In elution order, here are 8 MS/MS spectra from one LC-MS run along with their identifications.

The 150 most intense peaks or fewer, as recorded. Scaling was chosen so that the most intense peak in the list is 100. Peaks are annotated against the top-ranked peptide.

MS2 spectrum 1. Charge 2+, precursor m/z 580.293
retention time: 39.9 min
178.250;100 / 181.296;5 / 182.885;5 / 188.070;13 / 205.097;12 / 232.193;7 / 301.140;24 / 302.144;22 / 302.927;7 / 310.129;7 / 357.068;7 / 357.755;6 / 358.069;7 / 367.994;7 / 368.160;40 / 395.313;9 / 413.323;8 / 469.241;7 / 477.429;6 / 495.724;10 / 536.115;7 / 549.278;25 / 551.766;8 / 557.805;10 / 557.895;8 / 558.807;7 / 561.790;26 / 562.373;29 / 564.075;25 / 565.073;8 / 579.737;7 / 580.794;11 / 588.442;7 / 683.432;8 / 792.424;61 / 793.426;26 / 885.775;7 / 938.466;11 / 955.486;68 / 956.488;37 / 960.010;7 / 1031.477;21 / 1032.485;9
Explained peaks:
| m/z | ion |
|---|---|
| 955.486 | b8+ |
| 792.424 | b7+ |
| 368.160 | y2+ |
| 956.488 | b8+ 13C |
| 793.426 | b7+ 13C |
| 1031.477 | y8+ |
| 205.097 | y1+ |
| 938.466 | b8-NH3+ |
| 1032.485 | y8+ 13C |
| 469.241 | b8-H2O++ |
Candidates, best first:
1. KIKGSYDYW: 0.90
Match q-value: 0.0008
Precursor neutral mass: 1158.571 Da

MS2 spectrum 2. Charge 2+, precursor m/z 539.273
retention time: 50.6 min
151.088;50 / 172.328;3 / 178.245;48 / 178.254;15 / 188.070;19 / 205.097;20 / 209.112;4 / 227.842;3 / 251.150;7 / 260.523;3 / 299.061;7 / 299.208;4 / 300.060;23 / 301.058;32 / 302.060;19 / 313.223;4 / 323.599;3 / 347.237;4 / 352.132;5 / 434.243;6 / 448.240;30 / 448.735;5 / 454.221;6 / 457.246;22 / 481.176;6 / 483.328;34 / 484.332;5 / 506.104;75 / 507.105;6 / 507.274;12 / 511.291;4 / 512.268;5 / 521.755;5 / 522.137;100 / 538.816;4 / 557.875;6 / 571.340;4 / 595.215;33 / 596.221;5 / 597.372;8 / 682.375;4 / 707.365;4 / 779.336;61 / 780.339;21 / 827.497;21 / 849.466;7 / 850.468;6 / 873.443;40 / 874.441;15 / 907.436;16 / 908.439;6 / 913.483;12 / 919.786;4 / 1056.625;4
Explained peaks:
| m/z | ion |
|---|---|
| 779.336 | y6+ |
| 873.443 | b8+ |
| 483.328 | b5+ |
| 595.215 | y4+ |
| 780.339 | y6+ 13C |
| 205.097 | y1+ |
| 907.436 | y7+ |
| 874.441 | b8+ 13C |
| 507.274 | parent-CH4SO++ |
| 597.372 | b6+ |
| 454.221 | y7++ |
| 481.176 | y3+ |
| 908.439 | y7+ 13C |
| 596.221 | y4+ 13C |
| 352.132 | y2+ |
| 484.332 | b5+ 13C |
| 313.223 | KAL internal |
| 299.208 | b3+ |
Candidates, best first:
1. AVKALNEM[Oxidation]W: 0.99
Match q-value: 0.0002
Precursor neutral mass: 1076.531 Da

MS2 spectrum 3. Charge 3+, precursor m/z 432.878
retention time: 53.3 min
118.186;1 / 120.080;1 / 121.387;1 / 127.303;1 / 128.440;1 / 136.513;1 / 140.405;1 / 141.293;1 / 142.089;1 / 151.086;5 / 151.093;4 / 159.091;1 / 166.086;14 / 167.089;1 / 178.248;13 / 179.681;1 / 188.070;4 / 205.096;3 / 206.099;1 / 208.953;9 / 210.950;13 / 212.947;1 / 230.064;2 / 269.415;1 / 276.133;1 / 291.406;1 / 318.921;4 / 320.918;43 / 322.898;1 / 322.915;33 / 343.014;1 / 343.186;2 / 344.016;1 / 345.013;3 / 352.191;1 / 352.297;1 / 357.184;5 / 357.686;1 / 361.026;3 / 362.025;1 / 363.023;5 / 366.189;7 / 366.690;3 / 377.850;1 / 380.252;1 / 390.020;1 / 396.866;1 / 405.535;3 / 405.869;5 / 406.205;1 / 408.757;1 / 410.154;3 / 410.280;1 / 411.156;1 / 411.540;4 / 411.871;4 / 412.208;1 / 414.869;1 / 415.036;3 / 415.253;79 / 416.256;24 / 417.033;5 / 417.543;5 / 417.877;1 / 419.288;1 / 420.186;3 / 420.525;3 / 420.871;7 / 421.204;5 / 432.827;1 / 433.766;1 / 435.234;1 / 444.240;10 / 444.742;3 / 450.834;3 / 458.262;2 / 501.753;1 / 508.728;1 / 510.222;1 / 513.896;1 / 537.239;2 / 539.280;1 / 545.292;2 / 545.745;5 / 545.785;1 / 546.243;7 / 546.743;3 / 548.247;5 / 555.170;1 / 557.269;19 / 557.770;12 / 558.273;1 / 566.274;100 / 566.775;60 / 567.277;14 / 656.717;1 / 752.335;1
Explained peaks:
| m/z | ion |
|---|---|
| 566.274 | b9++ |
| 566.775 | b9++ 13C |
| 557.269 | b9-H2O++ |
| 567.277 | b9++ 13C2 |
| 166.086 | y1+ |
| 557.770 | b9-H2O++ 13C |
| 444.240 | b7++ |
| 366.189 | b6++ |
| 357.184 | b6-H2O++ |
| 548.247 | y4-H2O+ |
| 366.690 | b6++ 13C |
| 444.742 | b7++ 13C |
| 410.154 | y3+ |
| 420.186 | y6++ |
| 458.262 | b4+ |
| 545.292 | b5+ |
| 558.273 | b9-H2O++ 13C2 |
| 501.753 | b8++ |
| 752.335 | y5+ |
| 357.686 | b6-H2O++ 13C |
| 167.089 | y1+ 13C |
| 435.234 | b7-H2O++ |
| 411.156 | y3+ 13C |
| 159.091 | Imm-W |
| 120.080 | Imm-F |
Candidates, best first:
1. KTLDSWRDEF: 0.99
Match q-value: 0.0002
Precursor neutral mass: 1295.612 Da

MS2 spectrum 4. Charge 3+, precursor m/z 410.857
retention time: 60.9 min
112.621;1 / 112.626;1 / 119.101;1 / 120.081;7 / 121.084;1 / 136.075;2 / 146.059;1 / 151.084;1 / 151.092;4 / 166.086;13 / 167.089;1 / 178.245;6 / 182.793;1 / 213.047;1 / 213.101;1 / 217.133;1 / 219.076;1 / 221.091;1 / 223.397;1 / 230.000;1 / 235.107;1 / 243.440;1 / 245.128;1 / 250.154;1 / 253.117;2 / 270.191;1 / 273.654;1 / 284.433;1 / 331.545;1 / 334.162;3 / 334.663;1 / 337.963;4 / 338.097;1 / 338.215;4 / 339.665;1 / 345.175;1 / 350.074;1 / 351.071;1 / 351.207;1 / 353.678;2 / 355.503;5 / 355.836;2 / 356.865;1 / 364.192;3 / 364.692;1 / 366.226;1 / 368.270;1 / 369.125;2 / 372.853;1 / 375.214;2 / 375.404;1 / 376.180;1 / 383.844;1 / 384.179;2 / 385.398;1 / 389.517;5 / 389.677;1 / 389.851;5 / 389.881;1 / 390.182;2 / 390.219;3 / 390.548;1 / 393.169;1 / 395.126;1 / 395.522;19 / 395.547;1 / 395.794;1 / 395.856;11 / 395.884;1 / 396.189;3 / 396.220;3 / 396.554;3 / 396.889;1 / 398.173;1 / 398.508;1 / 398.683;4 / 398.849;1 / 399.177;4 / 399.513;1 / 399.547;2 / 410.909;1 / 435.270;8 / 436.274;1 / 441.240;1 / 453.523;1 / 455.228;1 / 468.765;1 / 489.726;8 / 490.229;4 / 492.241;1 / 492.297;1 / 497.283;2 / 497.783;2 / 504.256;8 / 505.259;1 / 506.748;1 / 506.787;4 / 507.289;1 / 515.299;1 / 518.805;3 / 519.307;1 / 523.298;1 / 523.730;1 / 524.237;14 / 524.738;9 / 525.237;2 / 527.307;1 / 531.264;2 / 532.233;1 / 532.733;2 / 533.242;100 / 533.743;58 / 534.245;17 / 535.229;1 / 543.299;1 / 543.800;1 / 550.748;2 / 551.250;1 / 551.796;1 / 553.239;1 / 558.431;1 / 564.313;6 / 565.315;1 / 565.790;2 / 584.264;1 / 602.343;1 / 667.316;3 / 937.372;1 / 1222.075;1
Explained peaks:
| m/z | ion |
|---|---|
| 533.242 | b8++ |
| 533.743 | b8++ 13C |
| 534.245 | b8++ 13C2 |
| 524.237 | b8-H2O++ |
| 166.086 | y1+ |
| 524.738 | b8-H2O++ 13C |
| 489.726 | b7++ |
| 120.081 | Imm-F |
| 490.229 | b7++ 13C |
| 136.075 | Imm-Y |
| 525.237 | b8-H2O++ 13C2 |
| 253.117 | y2+ |
| 339.665 | b5++ |
| 167.089 | y1+ 13C |
| 345.175 | b3+ |
| 535.229 | y4-H2O+ |
| 492.241 | b4+ |
| 235.107 | y2-H2O+ |
| 553.239 | y4+ |
| 398.173 | y3-H2O+ |
| 121.084 | Imm-F 13C |
Candidates, best first:
1. KSEFWHYSF: 0.90
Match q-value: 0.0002
Precursor neutral mass: 1229.549 Da

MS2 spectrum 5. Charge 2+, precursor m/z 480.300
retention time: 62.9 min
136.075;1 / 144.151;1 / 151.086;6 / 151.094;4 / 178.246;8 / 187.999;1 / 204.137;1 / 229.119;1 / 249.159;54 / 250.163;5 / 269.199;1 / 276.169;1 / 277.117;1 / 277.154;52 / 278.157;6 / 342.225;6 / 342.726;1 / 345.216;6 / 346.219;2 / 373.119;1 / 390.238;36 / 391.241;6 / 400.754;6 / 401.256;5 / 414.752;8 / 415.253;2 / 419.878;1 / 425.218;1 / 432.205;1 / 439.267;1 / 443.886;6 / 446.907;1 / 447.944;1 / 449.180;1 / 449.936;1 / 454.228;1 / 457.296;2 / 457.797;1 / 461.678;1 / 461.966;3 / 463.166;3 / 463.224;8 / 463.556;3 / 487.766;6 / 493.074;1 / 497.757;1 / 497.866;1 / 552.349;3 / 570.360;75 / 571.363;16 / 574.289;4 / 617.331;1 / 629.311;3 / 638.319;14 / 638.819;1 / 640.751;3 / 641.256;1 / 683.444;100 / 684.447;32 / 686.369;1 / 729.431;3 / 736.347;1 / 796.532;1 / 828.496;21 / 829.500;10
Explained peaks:
| m/z | ion |
|---|---|
| 683.444 | y6+ |
| 570.360 | y5+ |
| 249.159 | a2+ |
| 277.154 | b2+ |
| 390.238 | b3+ |
| 684.447 | y6+ 13C |
| 828.496 | b7+ |
| 571.363 | y5+ 13C |
| 829.500 | b7+ 13C |
| 414.752 | b7++ |
| 278.157 | b2+ 13C |
| 345.216 | y3+ |
| 391.241 | b3+ 13C |
| 342.225 | y6++ |
| 250.163 | a2+ 13C |
| 729.431 | b6+ |
| 346.219 | y3+ 13C |
| 415.253 | b7++ 13C |
| 136.075 | Imm-Y |
| 439.267 | PKNV internal |
| 796.532 | y7+ |
| 342.726 | y6++ 13C |
Candidates, best first:
1. YILPKNVL: 0.99
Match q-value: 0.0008
Precursor neutral mass: 958.585 Da

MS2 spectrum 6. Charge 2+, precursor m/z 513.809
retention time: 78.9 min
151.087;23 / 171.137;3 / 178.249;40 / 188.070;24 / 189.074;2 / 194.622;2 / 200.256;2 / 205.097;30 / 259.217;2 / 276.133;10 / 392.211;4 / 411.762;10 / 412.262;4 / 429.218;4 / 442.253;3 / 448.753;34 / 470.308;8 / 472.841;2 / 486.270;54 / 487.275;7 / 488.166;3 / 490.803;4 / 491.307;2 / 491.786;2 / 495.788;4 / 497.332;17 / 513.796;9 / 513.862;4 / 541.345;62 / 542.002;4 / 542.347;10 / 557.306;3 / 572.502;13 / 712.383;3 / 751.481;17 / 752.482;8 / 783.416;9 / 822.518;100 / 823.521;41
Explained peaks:
| m/z | ion |
|---|---|
| 822.518 | b8+ |
| 541.345 | b5+ |
| 486.270 | y4+ |
| 823.521 | b8+ 13C |
| 205.097 | y1+ |
| 751.481 | b7+ |
| 542.347 | b5+ 13C |
| 411.762 | b8++ |
| 276.133 | y2+ |
| 470.308 | b4+ |
| 752.482 | b7+ 13C |
| 487.275 | y4+ 13C |
| 412.262 | b8++ 13C |
| 557.306 | y5+ |
Candidates, best first:
1. RSILAPLAW: 0.99
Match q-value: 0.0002
Precursor neutral mass: 1025.603 Da

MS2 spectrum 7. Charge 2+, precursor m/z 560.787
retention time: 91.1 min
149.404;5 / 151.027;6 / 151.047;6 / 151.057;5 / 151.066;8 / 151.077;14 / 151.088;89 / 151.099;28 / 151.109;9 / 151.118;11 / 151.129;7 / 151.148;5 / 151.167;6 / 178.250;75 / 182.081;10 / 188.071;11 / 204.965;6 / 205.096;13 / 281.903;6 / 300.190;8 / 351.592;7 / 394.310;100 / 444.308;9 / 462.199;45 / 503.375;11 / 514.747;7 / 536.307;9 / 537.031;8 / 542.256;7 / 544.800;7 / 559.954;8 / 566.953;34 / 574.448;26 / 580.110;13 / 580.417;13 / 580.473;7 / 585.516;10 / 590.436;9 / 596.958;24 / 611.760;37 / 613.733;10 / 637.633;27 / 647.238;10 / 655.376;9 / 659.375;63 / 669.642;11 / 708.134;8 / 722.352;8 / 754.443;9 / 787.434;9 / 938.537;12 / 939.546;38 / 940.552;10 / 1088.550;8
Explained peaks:
| m/z | ion |
|---|---|
| 659.375 | b6+ |
| 462.199 | y3+ |
| 205.096 | y1+ |
| 787.434 | b7+ |
| 722.352 | y5+ |
Candidates, best first:
1. VAVEFIQEW: 0.90
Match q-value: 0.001
Precursor neutral mass: 1119.559 Da

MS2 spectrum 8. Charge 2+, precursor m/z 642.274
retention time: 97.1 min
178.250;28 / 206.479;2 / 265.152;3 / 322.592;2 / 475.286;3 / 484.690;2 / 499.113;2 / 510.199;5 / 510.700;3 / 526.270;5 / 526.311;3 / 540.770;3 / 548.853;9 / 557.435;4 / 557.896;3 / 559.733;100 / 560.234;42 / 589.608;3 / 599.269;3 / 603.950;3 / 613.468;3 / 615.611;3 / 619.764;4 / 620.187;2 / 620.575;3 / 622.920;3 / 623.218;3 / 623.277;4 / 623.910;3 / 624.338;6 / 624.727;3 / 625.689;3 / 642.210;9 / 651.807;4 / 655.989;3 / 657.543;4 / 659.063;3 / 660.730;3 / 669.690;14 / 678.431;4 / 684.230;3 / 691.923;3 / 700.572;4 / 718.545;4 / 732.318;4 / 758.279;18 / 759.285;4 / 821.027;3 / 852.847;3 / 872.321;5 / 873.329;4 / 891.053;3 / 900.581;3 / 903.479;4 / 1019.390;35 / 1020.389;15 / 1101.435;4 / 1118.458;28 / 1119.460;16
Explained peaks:
| m/z | ion |
|---|---|
| 1019.390 | b8+ |
| 1118.458 | b9+ |
| 758.279 | b6+ |
| 1119.460 | b9+ 13C |
| 1020.389 | b8+ 13C |
| 526.270 | y4+ |
| 872.321 | b7+ |
| 873.329 | b7+ 13C |
| 1101.435 | b9-NH3+ |
| 759.285 | b6+ 13C |
| 265.152 | y2+ |
Candidates, best first:
1. AM[Oxidation]FNDYNFVF: 0.90
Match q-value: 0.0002
Precursor neutral mass: 1282.533 Da

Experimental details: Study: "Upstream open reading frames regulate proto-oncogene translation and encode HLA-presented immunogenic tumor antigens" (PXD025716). Origin (species): Homo sapiens. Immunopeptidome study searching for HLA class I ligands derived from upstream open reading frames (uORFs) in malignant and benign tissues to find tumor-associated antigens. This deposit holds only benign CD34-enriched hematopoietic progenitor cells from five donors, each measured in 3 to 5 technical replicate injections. Conditions of this sample: material: CD34-enriched hematopoietic progenitor cells from mobilized blood; clinical group: benign (no hematological malignancy); extract: HLA class I peptides (W6/32 immunoaffinity); method: nano-LC-MS/MS, Orbitrap Fusion Lumos, CID, positive. Digestion enzyme: none used. Spectra were acquired by CID fragmentation.